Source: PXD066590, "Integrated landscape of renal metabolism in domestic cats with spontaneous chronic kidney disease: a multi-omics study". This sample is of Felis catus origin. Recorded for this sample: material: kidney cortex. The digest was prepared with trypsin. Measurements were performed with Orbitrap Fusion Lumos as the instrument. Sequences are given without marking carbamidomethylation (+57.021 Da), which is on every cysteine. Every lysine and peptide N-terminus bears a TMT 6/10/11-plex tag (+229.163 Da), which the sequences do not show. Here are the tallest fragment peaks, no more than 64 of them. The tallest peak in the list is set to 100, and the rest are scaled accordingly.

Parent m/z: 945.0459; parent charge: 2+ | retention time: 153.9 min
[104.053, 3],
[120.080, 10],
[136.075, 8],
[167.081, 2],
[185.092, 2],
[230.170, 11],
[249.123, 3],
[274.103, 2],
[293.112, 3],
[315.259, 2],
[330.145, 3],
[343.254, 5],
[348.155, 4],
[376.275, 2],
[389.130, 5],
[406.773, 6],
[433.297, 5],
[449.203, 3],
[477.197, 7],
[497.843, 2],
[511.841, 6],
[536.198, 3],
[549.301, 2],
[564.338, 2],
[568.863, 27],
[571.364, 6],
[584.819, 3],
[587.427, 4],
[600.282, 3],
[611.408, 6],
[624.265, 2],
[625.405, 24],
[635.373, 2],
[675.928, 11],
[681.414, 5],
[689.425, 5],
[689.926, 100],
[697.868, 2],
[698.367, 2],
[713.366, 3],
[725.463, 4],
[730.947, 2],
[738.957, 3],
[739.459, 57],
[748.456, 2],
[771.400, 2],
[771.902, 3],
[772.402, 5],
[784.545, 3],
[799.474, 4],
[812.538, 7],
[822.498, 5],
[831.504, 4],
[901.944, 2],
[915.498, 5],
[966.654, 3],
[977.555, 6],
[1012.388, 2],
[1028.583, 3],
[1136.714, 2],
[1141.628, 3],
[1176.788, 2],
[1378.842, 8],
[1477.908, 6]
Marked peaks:
104.053  Imm-M
230.170  intact tag
315.259  a1
343.254  b1
376.275  y1
433.297  y2
564.338  y3
571.364  b3
635.373  y4
748.456  y5
799.474  b5
1141.628  b8
Best candidate: ILDIDNIDLAMGK [0.90]
Modified residues: only the fixed ones
Formula: C78[13C]8H147N17[15N]2O25S
Calculated mass: 1888.0745 Da
Precursor error: +1.4 ppm
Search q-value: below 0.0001
Source protein: Mitochondrial import inner membrane translocase subunit TIM44 (TIMM44, A0ABI8AM27)
Residues whose order the peaks leave open: L2-D3, I4-D5, N6-D8